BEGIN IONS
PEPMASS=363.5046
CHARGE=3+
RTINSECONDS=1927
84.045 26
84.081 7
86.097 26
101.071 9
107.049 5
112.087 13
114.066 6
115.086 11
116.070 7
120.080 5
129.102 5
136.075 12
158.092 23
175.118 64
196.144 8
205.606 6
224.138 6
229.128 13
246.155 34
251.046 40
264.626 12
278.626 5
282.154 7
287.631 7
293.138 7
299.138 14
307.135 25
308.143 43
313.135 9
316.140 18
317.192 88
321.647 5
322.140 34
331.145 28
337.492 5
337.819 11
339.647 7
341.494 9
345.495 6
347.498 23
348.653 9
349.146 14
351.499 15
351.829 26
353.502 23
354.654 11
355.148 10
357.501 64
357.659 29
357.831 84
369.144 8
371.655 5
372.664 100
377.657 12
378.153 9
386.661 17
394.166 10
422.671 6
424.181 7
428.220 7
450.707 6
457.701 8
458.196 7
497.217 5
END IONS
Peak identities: {"y3": 317.192, "parent-NH3^3": 357.831, "y1": 175.118, "parent-H2O^3": 357.501, "y2": 246.155, "immonium L/I": 86.097, "immonium Q-NH3": 84.045, "y1-NH3": 158.092, "immonium R-NH3": 112.087, "y2-NH3": 229.128, "immonium Y": 136.075, "a1": 101.071, "y7^2": 424.181, "b2-H2O": 224.138}
Best hit: QLLYSEAAR + a calcium ion in place of two protons (+37.947 Da) (site open)
Assignment confidence: probable, 90%
From protein: Chaperonin GroEL (groEL, A0A0K2G9S5)
Species: Nitrospira moscoviensis

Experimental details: The sample was prepared from Nitrospira moscoviensis. Experimental condition: run type: fraction series; strain: M-1; genome: NZ_CP011801.1; material: cells; medium: NOB mineral salts medium with nitrite; setting: membrane bioreactor, steady state; extract: soluble protein fraction, high pH reversed-phase fractionated; fraction: high pH fraction 3. Protease used: trypsin. The mass spectrometer was Q Exactive.